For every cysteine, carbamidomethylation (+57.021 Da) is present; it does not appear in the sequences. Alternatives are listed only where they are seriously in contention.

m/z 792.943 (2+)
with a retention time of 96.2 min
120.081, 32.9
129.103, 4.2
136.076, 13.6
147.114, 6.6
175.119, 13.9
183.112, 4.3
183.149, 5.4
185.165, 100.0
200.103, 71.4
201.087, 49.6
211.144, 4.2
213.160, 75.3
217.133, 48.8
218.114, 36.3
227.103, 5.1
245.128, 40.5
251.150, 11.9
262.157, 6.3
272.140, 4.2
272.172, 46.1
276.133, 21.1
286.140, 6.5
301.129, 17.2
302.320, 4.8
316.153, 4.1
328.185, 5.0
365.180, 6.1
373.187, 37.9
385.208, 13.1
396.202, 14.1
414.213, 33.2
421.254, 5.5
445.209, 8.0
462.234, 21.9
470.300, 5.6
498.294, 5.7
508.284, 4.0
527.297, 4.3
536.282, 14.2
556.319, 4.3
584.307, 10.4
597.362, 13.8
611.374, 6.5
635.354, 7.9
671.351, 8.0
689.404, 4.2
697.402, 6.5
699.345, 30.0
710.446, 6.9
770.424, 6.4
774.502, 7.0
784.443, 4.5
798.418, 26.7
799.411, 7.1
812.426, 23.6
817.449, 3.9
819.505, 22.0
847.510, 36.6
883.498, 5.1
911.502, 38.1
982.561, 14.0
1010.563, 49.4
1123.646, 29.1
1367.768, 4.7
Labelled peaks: 218.114 is y2; 365.180 is y3; 462.234 is y4; 213.160 is b2; 597.362 is b6; 710.446 is b7; 847.510 is b8; 1010.563 is b9; 1123.646 is b10; 1367.768 is b12; 200.103 is y2-H2O; 201.087 is y2-NH3; 445.209 is y4-NH3; 185.165 is a2; 819.505 is a8; 784.443 is prec-NH3²⁺; 183.149 is int(LP-CO); 211.144 is int(LP); 217.133 is int(PF-CO); 245.128 is int(PF); 251.150 is int(LH); 276.133 is int(FQ); 286.140 is int(DGI); 301.129 is int(HY); 328.185 is int(LVD); 373.187 is int(PFQ); 385.208 is int(LVDG); 414.213 is int(LHY); 421.254 is int(GILH); 527.297 is int(ILHY); 120.081 is imm. F; 136.076 is imm. Y
Best candidate: VLVDGILHYLPFQA
Match probability: 0.99
Modifications: none; Molecular formula: C77H117N17O19; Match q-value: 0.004; Termini: one end was not made by the enzyme; Order not shown by the fragments: V1-L2, V3-I6, Q13-A14

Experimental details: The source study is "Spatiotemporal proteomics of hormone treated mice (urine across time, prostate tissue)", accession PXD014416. The sample is from Mus musculus. Sample conditions: material: prostate; treatment: untreated; time: 8 weeks. Proteolysis: trypsin. MS2 spectra: HCD, acquired on Q Exactive.